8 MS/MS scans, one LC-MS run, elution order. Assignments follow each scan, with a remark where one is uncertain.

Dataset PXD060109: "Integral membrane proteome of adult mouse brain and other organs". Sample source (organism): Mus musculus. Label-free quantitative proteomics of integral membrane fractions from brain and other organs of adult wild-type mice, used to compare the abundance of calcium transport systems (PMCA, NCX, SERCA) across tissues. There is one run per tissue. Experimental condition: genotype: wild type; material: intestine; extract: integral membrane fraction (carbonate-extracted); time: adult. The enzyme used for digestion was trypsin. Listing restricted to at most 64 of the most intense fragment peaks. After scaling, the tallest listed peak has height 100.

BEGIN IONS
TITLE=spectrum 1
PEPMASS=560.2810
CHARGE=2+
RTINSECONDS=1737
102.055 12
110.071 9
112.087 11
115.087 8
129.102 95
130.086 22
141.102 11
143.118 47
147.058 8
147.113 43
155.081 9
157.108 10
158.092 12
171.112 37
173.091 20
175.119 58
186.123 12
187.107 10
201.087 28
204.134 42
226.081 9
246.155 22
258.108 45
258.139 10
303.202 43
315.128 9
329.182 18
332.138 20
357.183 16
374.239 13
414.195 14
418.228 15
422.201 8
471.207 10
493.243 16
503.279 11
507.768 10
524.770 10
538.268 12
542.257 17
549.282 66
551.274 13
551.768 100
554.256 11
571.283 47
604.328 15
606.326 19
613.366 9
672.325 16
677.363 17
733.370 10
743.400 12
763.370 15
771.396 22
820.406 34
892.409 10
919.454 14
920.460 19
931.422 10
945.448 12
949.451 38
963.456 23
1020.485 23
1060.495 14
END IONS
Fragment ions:
- y1 +R, 175.119
- y4 +TVC[+71.0371], 549.282
- y6 +VD, 763.370
- y7 +E, 892.409
- y8 +A, 963.456
- b3 +RAE, 357.183
- b5 +VD, 571.283
- b6 +T, 672.325
- b7 +V, 771.396
- b8 +C[+71.0371], 945.448
- y1-H2O, 157.108
- y1-NH3, 158.092
- y2-NH3, 332.138
- b5-NH3, 554.256
- a7, 743.400
- precursor-H2O^2+, 551.274
- precursor-NH3^2+, 551.768
- imm E, 102.055
- imm R-NH3, 112.087
Shortlist: {"RAEVDTVC[+71.0371]R": "75%"}
Neutral mass: 1118.547 Da

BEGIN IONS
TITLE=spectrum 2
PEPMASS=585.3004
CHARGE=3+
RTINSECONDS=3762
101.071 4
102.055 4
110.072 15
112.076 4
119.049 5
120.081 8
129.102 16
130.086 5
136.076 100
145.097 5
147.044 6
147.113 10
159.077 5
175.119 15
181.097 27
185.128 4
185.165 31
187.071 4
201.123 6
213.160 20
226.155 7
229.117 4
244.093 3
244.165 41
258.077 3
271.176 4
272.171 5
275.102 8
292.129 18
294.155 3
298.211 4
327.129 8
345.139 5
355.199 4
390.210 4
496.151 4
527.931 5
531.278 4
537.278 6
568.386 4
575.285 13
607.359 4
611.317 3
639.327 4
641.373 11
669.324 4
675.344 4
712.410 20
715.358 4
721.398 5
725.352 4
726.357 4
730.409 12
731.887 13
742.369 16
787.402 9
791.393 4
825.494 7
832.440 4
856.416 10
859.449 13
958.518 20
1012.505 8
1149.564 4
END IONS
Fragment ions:
- y1 +K, 147.113
- y2 +P, 244.165
- y5 +ASE, 531.278
- y7 +PN, 742.369
- y8 +N, 856.416
- y10 +HK[+27.9949], 1149.564
- y10^2+, 575.285
- y12^2+ +SI, 675.344
- y13^2+ +L, 731.887
- b2 +YQ, 292.129
- y1-H2O, 129.102
- y1-NH3, 130.086
- y2-H2O, 226.155
- y3-H2O, 355.199
- y14-NH3^2+, 787.402
- b2-NH3, 275.102
- internal-AS, 159.077
- internal-LS, 201.123
- internal-HK[+27.9949], 294.155
- imm Q, 101.071
- imm E, 102.055
- imm H, 110.072
- imm Y, 136.076
Shortlist: {"YQLSIHK[+27.9949]NPNASEPK": "90%"}
Formula: C77H120N22O25
Neutral mass: 1752.879 Da
Stretches of unproven order: Y1-Q2, S4-I5, H6-K7, P9-N10, A11-E13

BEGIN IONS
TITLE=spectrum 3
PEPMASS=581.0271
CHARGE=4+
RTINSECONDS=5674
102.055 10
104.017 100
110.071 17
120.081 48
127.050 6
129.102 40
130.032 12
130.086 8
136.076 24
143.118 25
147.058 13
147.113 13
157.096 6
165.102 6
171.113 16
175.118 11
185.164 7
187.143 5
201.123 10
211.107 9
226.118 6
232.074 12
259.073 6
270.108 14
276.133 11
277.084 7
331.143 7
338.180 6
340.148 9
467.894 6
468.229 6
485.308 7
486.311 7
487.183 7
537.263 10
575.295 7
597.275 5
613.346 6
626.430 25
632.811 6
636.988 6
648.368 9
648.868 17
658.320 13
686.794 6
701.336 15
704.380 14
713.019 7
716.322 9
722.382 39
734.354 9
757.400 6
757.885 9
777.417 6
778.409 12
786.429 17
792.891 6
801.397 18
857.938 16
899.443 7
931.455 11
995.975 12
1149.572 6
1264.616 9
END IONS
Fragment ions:
- y1 +K, 147.113
- y4 +ENF, 537.263
- y6 +GK, 722.382
- y10, 1149.572
- y10^2+, 575.295
- y11 +D, 1264.616
- y11^2+, 632.811
- y12^2+ +H, 701.336
- y12^3+, 467.894
- y13^2+ +L, 757.885
- y14^2+ +S, 801.397
- y15^2+ +L, 857.938
- y16^2+ +M[+15.9949], 931.455
- y17^2+ +E, 995.975
- b2 +C[+71.0371]G, 232.074
- b3 +V, 331.143
- b12^2+, 686.794
- y1-H2O, 129.102
- y1-NH3, 130.086
- y14-NH3^2+, 792.891
- a1, 147.058
- internal-SLH, 338.180
- imm E, 102.055
- imm H, 110.071
- imm F, 120.081
- y12^3+ isotope, 468.229
Shortlist: {"C[+71.0371]GVEM[+15.9949]LSLHDAENIGKENFK": "75%"}
Neutral mass: 2320.079 Da

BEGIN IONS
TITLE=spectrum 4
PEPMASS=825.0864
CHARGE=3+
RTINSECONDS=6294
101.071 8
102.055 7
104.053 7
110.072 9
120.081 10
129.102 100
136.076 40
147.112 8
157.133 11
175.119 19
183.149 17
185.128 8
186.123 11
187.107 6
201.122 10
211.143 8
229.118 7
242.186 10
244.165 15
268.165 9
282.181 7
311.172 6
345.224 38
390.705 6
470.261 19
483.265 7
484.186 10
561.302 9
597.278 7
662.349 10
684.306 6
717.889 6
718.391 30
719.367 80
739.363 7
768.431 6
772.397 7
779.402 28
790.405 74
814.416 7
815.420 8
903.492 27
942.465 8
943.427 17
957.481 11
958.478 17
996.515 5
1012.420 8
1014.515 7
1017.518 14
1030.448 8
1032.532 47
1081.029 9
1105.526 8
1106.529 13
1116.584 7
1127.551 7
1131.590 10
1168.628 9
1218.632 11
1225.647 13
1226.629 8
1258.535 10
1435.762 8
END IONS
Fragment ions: none
Shortlist: no reliable match
Neutral mass: 2472.237 Da

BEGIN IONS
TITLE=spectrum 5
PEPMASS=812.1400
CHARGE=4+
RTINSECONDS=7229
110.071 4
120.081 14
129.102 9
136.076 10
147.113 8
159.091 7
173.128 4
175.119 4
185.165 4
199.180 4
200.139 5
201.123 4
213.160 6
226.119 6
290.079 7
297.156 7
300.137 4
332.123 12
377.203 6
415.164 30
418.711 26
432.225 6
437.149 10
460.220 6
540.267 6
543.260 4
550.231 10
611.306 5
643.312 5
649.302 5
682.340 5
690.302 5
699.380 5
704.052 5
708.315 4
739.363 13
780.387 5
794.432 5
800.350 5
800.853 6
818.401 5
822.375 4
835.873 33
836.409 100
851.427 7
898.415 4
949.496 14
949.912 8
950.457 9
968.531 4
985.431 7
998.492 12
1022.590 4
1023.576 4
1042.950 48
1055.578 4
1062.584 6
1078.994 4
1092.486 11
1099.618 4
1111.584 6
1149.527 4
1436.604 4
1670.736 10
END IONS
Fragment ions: none
Shortlist: not identified
Neutral mass: 3244.531 Da

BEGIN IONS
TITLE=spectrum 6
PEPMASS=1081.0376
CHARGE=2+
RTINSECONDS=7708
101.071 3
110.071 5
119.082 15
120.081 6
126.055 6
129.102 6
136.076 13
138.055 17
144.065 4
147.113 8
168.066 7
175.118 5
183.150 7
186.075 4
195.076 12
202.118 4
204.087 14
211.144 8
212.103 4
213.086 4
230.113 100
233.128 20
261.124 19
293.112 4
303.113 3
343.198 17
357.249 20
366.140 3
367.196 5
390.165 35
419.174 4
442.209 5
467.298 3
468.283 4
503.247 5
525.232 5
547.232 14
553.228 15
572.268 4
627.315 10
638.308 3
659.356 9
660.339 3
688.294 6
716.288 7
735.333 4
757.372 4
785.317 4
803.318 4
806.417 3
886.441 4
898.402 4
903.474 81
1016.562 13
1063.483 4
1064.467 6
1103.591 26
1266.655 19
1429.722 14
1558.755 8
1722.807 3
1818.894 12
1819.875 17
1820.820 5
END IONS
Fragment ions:
- y1 +K, 147.113
- y3 +PI, 357.249
- y5 +C[+71.0371]Q, 659.356
- y6 +F, 806.417
- y7 +P, 903.474
- y8 +L, 1016.562
- y9 +S, 1103.591
- y10 +Y, 1266.655
- y11 +Y, 1429.722
- y12 +E, 1558.755
- b2 +TQ, 230.113
- b3 +L, 343.198
- y1-H2O, 129.102
- y4-H2O, 467.298
- y4-NH3, 468.283
- y7-NH3, 886.441
- b2-H2O, 212.103
- b2-NH3, 213.086
- a2, 202.118
- internal-LP-CO, 183.150
- internal-LP, 211.144
- internal-PY-CO, 233.128
- internal-PY, 261.124
- internal-YE, 293.112
- internal-C[+71.0371]Q, 303.113
- internal-PYE, 390.165
- internal-PFC[+71.0371], 419.174
- internal-LPYE, 503.247
- internal-PFC[+71.0371]Q, 547.232
- internal-PYEY, 553.228
- internal-PYEYY, 716.288
- internal-PFC[+71.0371]QPI, 757.372
- imm Q, 101.071
- imm F, 120.081
- imm Y, 136.076
Shortlist: {"TQLPYEYYSLPFC[+71.0371]QPIK": "75%"}
Neutral mass: 2160.061 Da

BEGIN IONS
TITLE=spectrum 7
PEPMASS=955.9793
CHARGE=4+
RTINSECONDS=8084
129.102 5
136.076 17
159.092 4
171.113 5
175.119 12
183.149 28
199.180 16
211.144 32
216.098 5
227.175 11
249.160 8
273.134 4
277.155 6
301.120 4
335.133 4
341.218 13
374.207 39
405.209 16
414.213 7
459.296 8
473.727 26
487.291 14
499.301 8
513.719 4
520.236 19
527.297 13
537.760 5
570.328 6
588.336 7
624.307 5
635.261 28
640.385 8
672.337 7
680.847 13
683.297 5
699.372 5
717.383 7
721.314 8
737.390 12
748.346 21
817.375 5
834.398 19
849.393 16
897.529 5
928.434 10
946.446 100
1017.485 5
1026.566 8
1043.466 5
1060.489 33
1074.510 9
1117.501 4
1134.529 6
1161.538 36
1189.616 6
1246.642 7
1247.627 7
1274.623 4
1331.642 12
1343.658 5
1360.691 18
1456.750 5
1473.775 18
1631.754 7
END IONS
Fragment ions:
- y1 +R, 175.119
- y3 +TE, 405.209
- y4 +D, 520.236
- y5 +D, 635.261
- y6 +L, 748.346
- y7 +T, 849.393
- y8 +P, 946.446
- y8^2+, 473.727
- y9 +N, 1060.489
- y10 +T, 1161.538
- y11 +L, 1274.623
- y12 +G, 1331.642
- y15 +N[+0.9840]GQ, 1631.754
- b2 +LL, 227.175
- b3 +N, 341.218
- b4 +W, 527.297
- b5 +I, 640.385
- b8 +KEE, 1026.566
- b9 +Y, 1189.616
- b10 +G, 1246.642
- b11 +N, 1360.691
- b11^2+, 680.847
- b12 +I, 1473.775
- b12^2+, 737.390
- y8-H2O, 928.434
- y9-NH3, 1043.466
- b11-NH3, 1343.658
- b11-NH3^2+, 672.337
- b12-NH3, 1456.750
- a2, 199.180
- a4, 499.301
- internal-GL, 171.113
- internal-IP-CO, 183.149
- internal-IP, 211.144
- internal-TN, 216.098
- internal-IY-CO, 249.160
- internal-IY, 277.155
- internal-YGN, 335.133
- internal-PIY, 374.207
- internal-LNW, 414.213
- internal-IPIY, 487.291
- internal-PIYIT, 588.336
- internal-PIYITE, 717.383
- imm Y, 136.076
- imm W, 159.092
Shortlist: {"LLNWIKEEYGNIPIYITEN[+0.9840]GQGLTNPTLDDTER": "85%"}
Formula: C170H262N42O58
Neutral mass: 3819.888 Da
Stretches of unproven order: K6-E8, P13-E18, N19-Q21, T31-E32

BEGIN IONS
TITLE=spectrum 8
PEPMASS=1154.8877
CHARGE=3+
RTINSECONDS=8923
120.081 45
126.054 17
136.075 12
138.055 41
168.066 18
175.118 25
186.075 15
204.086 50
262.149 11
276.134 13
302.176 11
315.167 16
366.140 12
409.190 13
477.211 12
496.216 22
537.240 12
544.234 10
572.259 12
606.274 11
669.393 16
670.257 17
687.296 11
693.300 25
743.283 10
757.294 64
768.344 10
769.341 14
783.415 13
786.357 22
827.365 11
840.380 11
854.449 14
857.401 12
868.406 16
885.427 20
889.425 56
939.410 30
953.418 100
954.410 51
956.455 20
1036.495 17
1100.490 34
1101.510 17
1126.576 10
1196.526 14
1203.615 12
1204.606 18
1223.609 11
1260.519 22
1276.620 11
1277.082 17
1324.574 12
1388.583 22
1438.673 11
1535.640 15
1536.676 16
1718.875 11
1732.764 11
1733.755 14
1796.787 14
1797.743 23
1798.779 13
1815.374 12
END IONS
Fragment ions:
- y1 +R, 175.118
- y2 +S, 262.149
- y3 +M[+15.9949], 409.190
- y4 +S, 496.216
- y5 +C[+71.0371], 670.257
- y6 +S, 757.294
- y8 +PV, 953.418
- y8^2+, 477.211
- y9 +F, 1100.490
- y10 +C[+57.0215], 1260.519
- y11 +Q, 1388.583
- y12 +F, 1535.640
- y15 +GGF, 1796.787
- b5, 544.234
- b7 +EL, 786.357
- b8 +V, 885.427
- b9 +A, 956.455
- b11 +LG, 1126.576
- y6-CH4SO, 693.300
- y11-CH4SO, 1324.574
- b7-H2O, 768.344
- b7-NH3, 769.341
- b8-NH3, 868.406
- internal-FQ, 276.134
- internal-LSN, 315.167
- imm F, 120.081
Shortlist: {"VDSNQELVALGLSNLIGGFFQC[+57.0215]FPVSC[+71.0371]SM[+15.9949]SR": "90%"}
Formula: C150H236N40O48S3
Neutral mass: 3461.641 Da
Stretches of unproven order: V1-Q5, E6-L7, L10-G11, L12-I16, G17-F19, P24-V25